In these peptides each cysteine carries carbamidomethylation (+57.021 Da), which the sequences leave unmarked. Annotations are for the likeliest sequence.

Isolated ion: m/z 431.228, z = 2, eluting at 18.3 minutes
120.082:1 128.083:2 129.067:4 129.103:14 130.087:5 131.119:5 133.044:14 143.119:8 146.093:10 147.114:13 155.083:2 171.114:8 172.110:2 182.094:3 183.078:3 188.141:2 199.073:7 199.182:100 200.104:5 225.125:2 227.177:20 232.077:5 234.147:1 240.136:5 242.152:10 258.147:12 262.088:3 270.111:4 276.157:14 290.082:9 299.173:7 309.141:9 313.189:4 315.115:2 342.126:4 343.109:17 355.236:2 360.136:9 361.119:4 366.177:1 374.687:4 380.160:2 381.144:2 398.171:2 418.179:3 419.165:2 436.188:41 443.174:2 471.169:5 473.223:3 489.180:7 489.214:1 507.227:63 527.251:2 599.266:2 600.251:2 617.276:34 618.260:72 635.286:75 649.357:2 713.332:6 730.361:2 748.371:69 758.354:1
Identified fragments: 147.114 y(1), 276.157 y(2), 436.188 y(3), 507.227 y(4), 635.286 y(5), 748.371 y(6), 374.687 y(6)++, 227.177 b(2), 355.236 b(3), 129.103 y(1)-H2O, 130.087 y(1)-NH3, 258.147 y(2)-H2O, 418.179 y(3)-H2O, 419.165 y(3)-NH3, 489.214 y(4)-H2O, 617.276 y(5)-H2O, 618.260 y(5)-NH3, 309.141 y(5)-H2O++, 730.361 y(6)-H2O, 366.177 y(6)-NH3++, 199.182 a(2), 172.110 int. QA-CO, 200.104 int. QA, 232.077 int. AC, 242.152 int. LQ, 262.088 int. CE-CO, 290.082 int. CE, 313.189 int. LQA, 343.109 int. ACE-H2O, 360.136 int. QAC, 361.119 int. ACE, 473.223 int. LQAC, 489.180 int. QACE, 133.044 imm(C(cam))
Ranking:
* ILQACEK (0.99)
Calculated mass: 860.4426 Da; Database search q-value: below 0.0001; Protein: Coatomer subunit alpha (LOC113495443, A0A7E5VNQ1); Organism: Trichoplusia ni

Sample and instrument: Organism: Trichoplusia ni. Recorded for this sample: strain: High Five cells; material: purified recombinant human UBR4/KCMF1/CALM1 complex with copurified insect proteins; extract: HisTrap affinity and size-exclusion purification. The sample was digested using trypsin. The spectra come from Orbitrap Exploris 480, and fragmentation was by HCD.